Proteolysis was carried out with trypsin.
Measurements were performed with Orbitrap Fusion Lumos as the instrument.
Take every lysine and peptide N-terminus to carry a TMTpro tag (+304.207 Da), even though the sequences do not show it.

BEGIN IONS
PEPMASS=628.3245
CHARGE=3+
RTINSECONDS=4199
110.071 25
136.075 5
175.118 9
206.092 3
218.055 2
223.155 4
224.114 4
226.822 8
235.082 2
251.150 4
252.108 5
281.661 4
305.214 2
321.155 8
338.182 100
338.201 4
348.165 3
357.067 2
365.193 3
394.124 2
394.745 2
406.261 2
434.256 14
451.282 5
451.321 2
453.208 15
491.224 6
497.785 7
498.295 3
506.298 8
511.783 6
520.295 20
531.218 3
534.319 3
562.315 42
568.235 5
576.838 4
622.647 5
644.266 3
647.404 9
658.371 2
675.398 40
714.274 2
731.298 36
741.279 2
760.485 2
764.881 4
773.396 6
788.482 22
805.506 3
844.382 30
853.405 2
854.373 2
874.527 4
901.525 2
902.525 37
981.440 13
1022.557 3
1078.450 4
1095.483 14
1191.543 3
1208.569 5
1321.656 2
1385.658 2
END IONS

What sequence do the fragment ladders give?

Neutral precursor mass: 1881.952 Da, from m/z 628.3245 at charge 3+.

In the y series, reading runs from the C-terminus and begins at water plus a proton (19.018):
y1 175.118: +156.100 = R
y2 338.182: +163.064 = Y
y3 453.208: +115.026 = D
y4 568.235: +115.027 = D
y5 731.298: +163.063 = Y
y6 844.382: +113.084 = L/I
y7 981.440: +137.058 = H
y8 1095.483: +114.043 = N
y9 1208.569: +113.086 = L/I
y10 1321.656: +113.087 = L/I
Delta mass, final y ion to intact peptide (MH+): 561.30 = possibly E + Q, after taking off the terminal +304.21

b series, N-terminal end first, starting from the mass of a proton (1.007):
b1 434.256: +433.249 = E with the terminal +304.21
b2 562.315: +128.059 = Q
b3 675.398: +113.083 = L/I
b4 788.482: +113.084 = L/I
b5 902.525: +114.043 = N

The spectrum is assigned to EQLLNHLYDDYR, calculated mass 1881.955 Da. These steps cannot tell L from I.

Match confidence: 99%
Peak annotations: Imm-H (110.07) | Imm-Y (136.08) | y1 (175.12) | HL-CO internal (223.16) | NH-CO internal (224.11) | HL internal (251.15) | NH internal (252.11) | whole tag (305.21) | y2-NH3 (321.16) | y2 (338.18) | LNH internal (365.19) | YDD internal (394.12) | a1 (406.26) | b1 (434.26) | y3 (453.21) | y7++ (491.22) | b6-NH3++ (511.78) | b6++ (520.30) | a2 (534.32) | b2 (562.32) | y4 (568.24) | b7++ (576.84) | prec-NH3+++ (622.65) | a3 (647.40) | b8++ (658.37) | b3 (675.40) | y5-NH3 (714.27) | y5 (731.30) | a4 (760.49) | b10-NH3++ (764.88) | b10++ (773.40) | b4 (788.48) | y6 (844.38) | a5 (874.53) | b5 (902.53) | y7 (981.44) | b6-NH3 (1022.56) | y8-NH3 (1078.45) | y8 (1095.48) | y9-NH3 (1191.54) | y9 (1208.57) | y10 (1321.66)